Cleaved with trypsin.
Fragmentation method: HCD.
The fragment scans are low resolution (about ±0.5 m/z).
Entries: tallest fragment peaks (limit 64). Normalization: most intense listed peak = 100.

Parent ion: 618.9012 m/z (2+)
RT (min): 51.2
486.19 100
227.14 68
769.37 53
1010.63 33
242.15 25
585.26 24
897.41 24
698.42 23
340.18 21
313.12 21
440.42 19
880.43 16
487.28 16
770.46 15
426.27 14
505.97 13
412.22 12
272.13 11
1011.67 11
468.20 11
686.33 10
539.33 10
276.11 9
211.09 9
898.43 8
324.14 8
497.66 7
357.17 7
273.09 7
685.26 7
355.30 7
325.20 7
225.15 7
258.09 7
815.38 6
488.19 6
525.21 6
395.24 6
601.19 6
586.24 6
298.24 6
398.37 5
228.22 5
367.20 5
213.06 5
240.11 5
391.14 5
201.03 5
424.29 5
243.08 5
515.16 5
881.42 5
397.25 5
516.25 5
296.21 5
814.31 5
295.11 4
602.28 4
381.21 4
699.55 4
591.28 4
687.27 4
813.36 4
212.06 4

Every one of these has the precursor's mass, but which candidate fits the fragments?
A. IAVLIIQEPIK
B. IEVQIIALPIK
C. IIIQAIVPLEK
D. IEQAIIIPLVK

IIIQAIVPLEK (C). The b and y ions that match come to 4 for A, 4 for B, 12 for C and 3 for D.

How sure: 99%
Peaks accounted for: 276.11 = y_2+, 486.19 = y_4+, 585.26 = y_5+, 698.42 = y_6+, 769.37 = y_7+, 897.41 = y_8+, 1010.63 = y_9+, 505.97 = y_9++, 227.14 = b_2+, 340.18 = b_3+, 468.20 = b_4+, 539.33 = b_5+, 258.09 = y_2-H2O+, 880.43 = y_8-NH3+, 487.28 = y_4+ 13C, 586.24 = y_5+ 13C, 699.55 = y_6+ 13C, 770.46 = y_7+ 13C, 881.42 = y_8-NH3+ 13C, 898.43 = y_8+ 13C, 1011.67 = y_9+ 13C